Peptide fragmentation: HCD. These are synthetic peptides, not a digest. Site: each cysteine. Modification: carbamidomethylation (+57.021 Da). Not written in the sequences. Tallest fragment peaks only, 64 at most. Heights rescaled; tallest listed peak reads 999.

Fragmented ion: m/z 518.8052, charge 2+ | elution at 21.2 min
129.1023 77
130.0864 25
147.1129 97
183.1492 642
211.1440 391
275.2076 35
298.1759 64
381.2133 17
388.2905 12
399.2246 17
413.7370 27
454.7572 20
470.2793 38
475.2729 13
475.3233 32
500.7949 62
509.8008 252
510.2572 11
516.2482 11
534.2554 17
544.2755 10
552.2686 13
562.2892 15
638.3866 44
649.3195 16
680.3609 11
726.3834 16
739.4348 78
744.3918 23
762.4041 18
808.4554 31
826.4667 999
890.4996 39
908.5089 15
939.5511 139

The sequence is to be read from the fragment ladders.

In neutral form, the 2+ precursor at m/z 518.8052 has a mass of 1035.596 Da.

Start at 19.018 (water plus a proton) and follow the y series from the C-terminus:
y1 147.1129: +128.0951 = K
y2 275.2076: +128.0947 = K
y3 388.2905: +113.0829 = L/I
y4 475.3233: +87.0328 = S
y5 638.3866: +163.0633 = Y
y6 739.4348: +101.0482 = T
y7 826.4667: +87.0319 = S
y8 939.5511: +113.0844 = L/I
Subtracting the last y ion from MH+: 97.05 = P

b series from the N-terminal end, starting value H+ (1.007):
b2 211.1440: +210.1367 = tentatively L/I + P, order unknown
b3 298.1759: +87.0319 = S
b4 399.2246: +101.0487 = T
b5 562.2892: +163.0646 = Y
b6 649.3195: +87.0303 = S
b7 762.4041: +113.0846 = L/I
b8 890.4996: +128.0955 = K
Difference between MH+ less water and the last b ion: 128.09 = K

This spectrum was matched to PISTYSLKK, which has a computed mass of 1035.596 Da. Caveat: nothing in these steps tells L from I.

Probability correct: 0.99
Annotation: 147.1129 is y1 +K; 275.2076 is y2 +K; 388.2905 is y3 +L; 475.3233 is y4 +S; 638.3866 is y5 +Y; 739.4348 is y6 +T; 826.4667 is y7 +S; 413.7370 is y7^2+; 939.5511 is y8 +I; 470.2793 is y8^2+; 211.1440 is b2 +PI; 298.1759 is b3 +S; 399.2246 is b4 +T; 562.2892 is b5 +Y; 649.3195 is b6 +S; 762.4041 is b7 +L; 890.4996 is b8 +K; 129.1023 is y1-18; 130.0864 is y1-17; 808.4554 is y7-18; 381.2133 is b4-18; 544.2755 is b5-18; 744.3918 is b7-18; 183.1492 is a2; 509.8008 is precursor-18^2+